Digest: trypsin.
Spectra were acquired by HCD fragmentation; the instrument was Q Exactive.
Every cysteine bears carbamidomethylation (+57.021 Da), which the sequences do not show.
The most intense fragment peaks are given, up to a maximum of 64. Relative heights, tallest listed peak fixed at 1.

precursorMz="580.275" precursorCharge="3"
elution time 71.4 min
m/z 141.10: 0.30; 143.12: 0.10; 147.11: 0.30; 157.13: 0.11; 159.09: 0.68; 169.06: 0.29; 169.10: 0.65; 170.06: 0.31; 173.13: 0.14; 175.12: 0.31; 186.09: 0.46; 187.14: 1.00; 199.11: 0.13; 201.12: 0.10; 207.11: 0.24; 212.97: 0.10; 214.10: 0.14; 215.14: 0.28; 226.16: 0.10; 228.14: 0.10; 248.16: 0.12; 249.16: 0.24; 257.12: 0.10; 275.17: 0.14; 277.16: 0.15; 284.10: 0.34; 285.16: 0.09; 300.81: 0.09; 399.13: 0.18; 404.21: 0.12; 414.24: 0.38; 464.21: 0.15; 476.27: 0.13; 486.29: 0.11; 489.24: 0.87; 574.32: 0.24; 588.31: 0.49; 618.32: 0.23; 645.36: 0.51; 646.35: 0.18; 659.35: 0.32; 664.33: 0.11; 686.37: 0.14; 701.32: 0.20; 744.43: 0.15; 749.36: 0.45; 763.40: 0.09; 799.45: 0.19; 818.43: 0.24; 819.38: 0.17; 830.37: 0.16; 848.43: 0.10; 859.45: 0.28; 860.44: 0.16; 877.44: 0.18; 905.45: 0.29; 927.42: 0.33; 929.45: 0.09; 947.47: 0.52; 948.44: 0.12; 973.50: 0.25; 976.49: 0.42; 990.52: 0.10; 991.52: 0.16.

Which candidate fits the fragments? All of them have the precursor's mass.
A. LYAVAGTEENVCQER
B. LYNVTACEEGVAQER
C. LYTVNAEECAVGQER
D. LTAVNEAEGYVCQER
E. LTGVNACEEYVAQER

Pick C, LYTVNAEECAVGQER. Matched b and y ions per candidate: 2 for A, 3 for B, 7 for C, 2 for D and 2 for E.

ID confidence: 99%
Peak annotations:
y1 175.12
a2 249.16
b2 277.16
y4 489.24
y5 588.31
y6 659.35
y7 819.38
y8 948.44
Likely interfering peptide: WNDVAGLEGAK (2+, m/z 580.29): y1 147.11, y3 275.17, y4 404.21, y6 574.32, y7 645.36, y8 744.43, y9 859.45, y10 973.50